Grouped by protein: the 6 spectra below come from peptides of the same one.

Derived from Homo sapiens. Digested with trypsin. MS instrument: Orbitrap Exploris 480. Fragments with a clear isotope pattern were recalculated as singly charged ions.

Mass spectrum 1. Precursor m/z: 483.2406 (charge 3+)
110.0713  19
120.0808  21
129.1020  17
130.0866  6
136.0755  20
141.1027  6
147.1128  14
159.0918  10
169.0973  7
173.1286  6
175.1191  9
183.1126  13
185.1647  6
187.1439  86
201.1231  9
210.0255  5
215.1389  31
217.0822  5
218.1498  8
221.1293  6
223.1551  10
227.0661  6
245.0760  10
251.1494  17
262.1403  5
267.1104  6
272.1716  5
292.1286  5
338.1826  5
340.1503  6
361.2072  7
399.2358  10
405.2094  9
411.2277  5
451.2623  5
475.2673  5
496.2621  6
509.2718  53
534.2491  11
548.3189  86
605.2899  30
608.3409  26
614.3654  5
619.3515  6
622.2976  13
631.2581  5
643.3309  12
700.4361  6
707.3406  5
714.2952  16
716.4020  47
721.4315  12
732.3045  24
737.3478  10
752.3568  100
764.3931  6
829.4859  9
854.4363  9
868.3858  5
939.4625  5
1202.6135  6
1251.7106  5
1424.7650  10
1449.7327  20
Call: KDEEETPAPIYR [0.99]
Identified fragments: 175.12 (y1 +R); 338.18 (y2 +Y); 451.26 (y3 +I); 548.32 (y4 +P); 619.35 (y5 +A); 716.40 (y6 +P); 631.26 (b5); 732.30 (b6 +T); 714.30 (b6-H2O); 136.08 (imm Y)

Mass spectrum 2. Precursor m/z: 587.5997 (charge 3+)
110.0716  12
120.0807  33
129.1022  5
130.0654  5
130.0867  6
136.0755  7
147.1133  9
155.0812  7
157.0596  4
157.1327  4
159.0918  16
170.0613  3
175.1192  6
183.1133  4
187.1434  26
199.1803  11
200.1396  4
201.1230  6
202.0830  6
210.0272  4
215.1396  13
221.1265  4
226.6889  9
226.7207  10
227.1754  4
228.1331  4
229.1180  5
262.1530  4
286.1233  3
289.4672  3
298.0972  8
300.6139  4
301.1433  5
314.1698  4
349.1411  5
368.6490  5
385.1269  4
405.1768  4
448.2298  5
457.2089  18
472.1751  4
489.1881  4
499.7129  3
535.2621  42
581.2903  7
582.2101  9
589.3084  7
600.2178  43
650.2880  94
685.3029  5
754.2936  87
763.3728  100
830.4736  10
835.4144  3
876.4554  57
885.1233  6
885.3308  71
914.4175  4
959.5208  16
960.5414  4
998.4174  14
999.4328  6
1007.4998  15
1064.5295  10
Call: C(+57.02)HSSQPGMLLDSWSR [0.99]
Identified fragments: 175.12 (y1 +R); 262.15 (y2 +S); 448.23 (y3 +W); 535.26 (y4 +S); 650.29 (y5 +D); 763.37 (y6 +L); 876.46 (y7 +L); 1007.50 (y8 +M); 1064.53 (y9 +G); 581.29 (y10^2 +P); 298.10 (b2 +C(+57.02)H); 385.13 (b3 +S); 600.22 (b5 +SQ); 300.61 (b5^2); 349.14 (b6^2 +P); 754.29 (b7 +G); 885.33 (b8 +M); 998.42 (b9 +L); 499.71 (b9^2); 582.21 (b5-H2O); 368.65 (b7-H2O^2); 155.08 (int PG); 199.18 (int LL-CO); 201.12 (int LD-CO); 227.18 (int LL); 229.12 (int LD); 286.12 (int PGM); 110.07 (imm H); 159.09 (imm W)

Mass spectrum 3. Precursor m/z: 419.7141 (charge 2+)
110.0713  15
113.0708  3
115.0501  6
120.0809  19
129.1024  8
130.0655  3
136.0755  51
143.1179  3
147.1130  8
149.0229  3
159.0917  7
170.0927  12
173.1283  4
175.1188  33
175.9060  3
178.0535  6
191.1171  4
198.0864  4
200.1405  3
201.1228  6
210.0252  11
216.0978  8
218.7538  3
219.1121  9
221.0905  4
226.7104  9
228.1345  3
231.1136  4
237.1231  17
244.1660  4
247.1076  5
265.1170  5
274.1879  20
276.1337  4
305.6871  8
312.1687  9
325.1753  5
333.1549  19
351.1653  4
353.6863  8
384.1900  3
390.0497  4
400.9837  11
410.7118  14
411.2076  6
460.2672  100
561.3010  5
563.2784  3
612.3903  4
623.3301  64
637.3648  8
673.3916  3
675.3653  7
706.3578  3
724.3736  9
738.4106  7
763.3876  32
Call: GGTYWVR [0.95]
Identified fragments: 175.12 (y1 +R); 274.19 (y2 +V); 460.27 (y3 +W); 623.33 (y4 +Y); 312.17 (y4^2); 724.37 (y5 +T); 115.05 (b2 +GG); 216.10 (b3 +T); 353.69 (y5-H2O^2); 763.39 (y6-H2O); 198.09 (b3-H2O); 410.71 (parent-H2O^2); 237.12 (int TY-CO); 247.11 (int TY-H2O); 265.12 (int TY); 136.08 (imm Y); 159.09 (imm W)

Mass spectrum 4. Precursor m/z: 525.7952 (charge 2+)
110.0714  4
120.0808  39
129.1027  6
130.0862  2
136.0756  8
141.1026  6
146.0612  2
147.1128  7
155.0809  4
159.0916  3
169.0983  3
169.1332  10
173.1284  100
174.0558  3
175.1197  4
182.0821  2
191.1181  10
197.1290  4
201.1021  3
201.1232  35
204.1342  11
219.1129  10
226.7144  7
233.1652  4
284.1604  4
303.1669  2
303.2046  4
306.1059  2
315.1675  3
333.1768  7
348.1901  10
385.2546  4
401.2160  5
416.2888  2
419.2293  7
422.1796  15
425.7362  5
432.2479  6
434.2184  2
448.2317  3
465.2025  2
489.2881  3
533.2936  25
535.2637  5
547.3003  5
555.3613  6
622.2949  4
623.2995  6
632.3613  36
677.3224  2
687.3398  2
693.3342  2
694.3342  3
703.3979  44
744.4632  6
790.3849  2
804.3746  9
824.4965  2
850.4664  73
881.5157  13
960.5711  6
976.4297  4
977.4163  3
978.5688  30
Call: SLFAVTVEGK [0.99]
Identified fragments: 147.11 (y1 +K); 204.13 (y2 +G); 333.18 (y3 +E); 432.25 (y4 +V); 533.29 (y5 +T); 632.36 (y6 +V); 703.40 (y7 +A); 850.47 (y8 +F); 425.74 (y8^2); 201.12 (b2 +SL); 348.19 (b3 +F); 419.23 (b4 +A); 129.10 (y1-H2O); 130.09 (y1-NH3); 315.17 (y3-H2O); 401.22 (b4-H2O); 173.13 (a2); 191.12 (int FA-CO); 219.11 (int FA); 120.08 (imm F)

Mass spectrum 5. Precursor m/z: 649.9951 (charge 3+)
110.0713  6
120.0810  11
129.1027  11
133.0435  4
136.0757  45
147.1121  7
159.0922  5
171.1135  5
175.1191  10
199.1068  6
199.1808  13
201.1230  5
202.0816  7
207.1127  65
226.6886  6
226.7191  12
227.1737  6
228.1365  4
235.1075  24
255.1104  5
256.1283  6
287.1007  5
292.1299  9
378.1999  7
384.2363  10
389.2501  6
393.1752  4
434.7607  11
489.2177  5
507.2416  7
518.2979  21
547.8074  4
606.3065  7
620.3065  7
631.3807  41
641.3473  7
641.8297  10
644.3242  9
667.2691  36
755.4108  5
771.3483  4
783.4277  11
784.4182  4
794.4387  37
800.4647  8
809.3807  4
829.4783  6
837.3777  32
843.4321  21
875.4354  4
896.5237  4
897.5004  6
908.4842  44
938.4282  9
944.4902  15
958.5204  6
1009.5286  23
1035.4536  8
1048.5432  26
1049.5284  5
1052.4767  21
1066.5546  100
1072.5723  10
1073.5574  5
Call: TPLDKDLINTGIC(+57.02)ESSGK [0.99]
Identified fragments: 147.11 (y1 +K); 378.20 (y4 +SSG); 507.24 (y5 +E); 667.27 (y6 +C(+57.02)); 837.38 (y8 +GI); 938.43 (y9 +T); 1052.48 (y10 +N); 875.44 (y16^2); 199.11 (b2 +TP); 783.43 (b7); 896.52 (b8 +I); 641.35 (b12^2); 129.10 (y1-H2O); 1035.45 (y10-NH3); 171.11 (a2); 644.32 (parent-NH3^3); 133.04 (imm C(cam))

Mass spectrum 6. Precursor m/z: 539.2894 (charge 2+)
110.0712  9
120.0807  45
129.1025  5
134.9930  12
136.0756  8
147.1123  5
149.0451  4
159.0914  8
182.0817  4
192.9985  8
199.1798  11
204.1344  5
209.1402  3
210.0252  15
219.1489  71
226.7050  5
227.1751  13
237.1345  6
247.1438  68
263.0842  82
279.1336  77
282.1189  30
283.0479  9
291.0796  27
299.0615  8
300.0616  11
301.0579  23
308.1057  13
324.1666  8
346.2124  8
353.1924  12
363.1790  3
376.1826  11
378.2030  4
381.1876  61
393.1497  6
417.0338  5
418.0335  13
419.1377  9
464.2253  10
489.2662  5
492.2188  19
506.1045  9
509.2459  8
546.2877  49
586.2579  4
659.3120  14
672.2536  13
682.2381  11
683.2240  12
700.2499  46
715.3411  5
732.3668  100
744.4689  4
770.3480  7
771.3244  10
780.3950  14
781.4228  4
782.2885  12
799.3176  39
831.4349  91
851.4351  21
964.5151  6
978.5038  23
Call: VFVWGLNDK [0.99]
Identified fragments: 147.11 (y1 +K); 376.18 (y3 +ND); 489.27 (y4 +L); 546.29 (y5 +G); 732.37 (y6 +W); 831.43 (y7 +V); 978.50 (y8 +F); 247.14 (b2 +VF); 346.21 (b3 +V); 129.10 (y1-H2O); 715.34 (y6-NH3); 219.15 (a2); 120.08 (imm F); 159.09 (imm W)

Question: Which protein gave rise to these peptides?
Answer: E3 ubiquitin-protein ligase HERC2 (HERC2, O95714).